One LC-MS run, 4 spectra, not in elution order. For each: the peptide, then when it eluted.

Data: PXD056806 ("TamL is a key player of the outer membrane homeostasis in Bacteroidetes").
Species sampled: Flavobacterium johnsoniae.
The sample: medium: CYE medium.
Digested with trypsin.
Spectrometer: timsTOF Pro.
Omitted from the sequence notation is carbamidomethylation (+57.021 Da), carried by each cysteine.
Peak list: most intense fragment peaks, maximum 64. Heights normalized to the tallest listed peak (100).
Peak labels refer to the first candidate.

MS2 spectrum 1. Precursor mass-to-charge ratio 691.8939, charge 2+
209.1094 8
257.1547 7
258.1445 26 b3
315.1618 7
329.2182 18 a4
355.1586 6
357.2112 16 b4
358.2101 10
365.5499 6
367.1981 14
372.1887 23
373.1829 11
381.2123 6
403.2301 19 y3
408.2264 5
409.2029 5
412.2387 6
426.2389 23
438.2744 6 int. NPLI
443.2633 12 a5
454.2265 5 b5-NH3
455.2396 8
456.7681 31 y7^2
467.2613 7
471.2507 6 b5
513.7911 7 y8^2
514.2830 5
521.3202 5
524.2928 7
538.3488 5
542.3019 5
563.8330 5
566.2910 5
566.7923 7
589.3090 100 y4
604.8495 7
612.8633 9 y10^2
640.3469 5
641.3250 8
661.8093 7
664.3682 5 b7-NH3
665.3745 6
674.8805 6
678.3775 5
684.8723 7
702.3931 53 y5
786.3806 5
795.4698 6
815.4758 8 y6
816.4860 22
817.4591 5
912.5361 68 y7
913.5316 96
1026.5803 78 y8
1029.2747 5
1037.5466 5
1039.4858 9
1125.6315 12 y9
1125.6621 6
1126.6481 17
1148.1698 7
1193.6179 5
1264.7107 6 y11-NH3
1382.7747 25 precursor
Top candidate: TGVVNPLIWEVR
Chance of being right: 99%
RT: 74.8 min

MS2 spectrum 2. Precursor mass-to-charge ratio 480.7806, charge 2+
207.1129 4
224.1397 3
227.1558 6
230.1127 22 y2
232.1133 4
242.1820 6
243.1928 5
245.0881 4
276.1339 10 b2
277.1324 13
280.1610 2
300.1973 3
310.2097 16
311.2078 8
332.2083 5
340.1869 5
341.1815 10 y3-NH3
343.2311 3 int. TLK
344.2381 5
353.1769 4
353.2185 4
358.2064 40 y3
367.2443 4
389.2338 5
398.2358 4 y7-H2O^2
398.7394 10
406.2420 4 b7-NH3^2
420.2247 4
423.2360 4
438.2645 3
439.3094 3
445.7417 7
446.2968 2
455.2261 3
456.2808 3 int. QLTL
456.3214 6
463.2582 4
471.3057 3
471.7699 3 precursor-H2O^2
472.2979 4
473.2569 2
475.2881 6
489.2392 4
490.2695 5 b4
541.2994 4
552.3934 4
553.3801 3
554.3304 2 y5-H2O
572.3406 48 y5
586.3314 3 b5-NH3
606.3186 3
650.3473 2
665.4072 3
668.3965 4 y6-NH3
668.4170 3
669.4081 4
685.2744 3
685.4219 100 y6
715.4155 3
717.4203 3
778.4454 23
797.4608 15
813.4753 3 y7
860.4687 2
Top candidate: FQLTLKPN
Chance of being right: 99%
RT: 55.8 min

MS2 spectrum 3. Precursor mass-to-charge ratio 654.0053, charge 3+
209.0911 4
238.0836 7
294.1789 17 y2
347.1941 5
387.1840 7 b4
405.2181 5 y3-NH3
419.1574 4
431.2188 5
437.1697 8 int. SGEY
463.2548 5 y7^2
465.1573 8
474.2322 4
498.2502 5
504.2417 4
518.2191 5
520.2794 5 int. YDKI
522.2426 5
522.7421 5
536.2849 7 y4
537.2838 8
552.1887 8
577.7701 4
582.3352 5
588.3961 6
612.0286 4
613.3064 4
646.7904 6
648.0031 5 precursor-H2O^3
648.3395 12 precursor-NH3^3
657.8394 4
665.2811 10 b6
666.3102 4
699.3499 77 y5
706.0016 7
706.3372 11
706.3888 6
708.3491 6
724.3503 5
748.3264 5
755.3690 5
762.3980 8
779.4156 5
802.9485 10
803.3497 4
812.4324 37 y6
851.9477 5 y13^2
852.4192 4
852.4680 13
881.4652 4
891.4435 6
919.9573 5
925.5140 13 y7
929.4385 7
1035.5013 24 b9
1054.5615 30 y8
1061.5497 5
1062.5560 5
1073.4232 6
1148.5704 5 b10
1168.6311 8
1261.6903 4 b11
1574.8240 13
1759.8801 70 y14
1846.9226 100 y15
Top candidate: LSGEYDKIELIYNQFK
Chance of being right: 99%
RT: 72.6 min

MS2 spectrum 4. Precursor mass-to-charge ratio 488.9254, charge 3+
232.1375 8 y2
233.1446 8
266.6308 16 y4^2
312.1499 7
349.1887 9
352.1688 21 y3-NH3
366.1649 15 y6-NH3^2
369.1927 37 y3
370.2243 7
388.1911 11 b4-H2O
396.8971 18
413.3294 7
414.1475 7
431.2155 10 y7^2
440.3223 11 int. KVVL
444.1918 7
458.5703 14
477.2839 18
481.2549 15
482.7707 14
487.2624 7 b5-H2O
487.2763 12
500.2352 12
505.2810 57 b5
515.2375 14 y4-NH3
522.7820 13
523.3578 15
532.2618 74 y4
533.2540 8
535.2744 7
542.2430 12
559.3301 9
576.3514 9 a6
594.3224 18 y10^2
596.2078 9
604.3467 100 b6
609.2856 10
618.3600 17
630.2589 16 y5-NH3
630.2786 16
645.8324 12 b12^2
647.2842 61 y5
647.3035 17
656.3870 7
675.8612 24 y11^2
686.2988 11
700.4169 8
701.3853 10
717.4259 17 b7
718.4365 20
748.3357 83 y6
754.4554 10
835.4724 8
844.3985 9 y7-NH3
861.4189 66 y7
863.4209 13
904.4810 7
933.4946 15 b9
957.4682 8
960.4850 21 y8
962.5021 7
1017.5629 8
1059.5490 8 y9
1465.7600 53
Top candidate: GGYKVVLTDYHGR
Chance of being right: 99%
RT: 30.1 min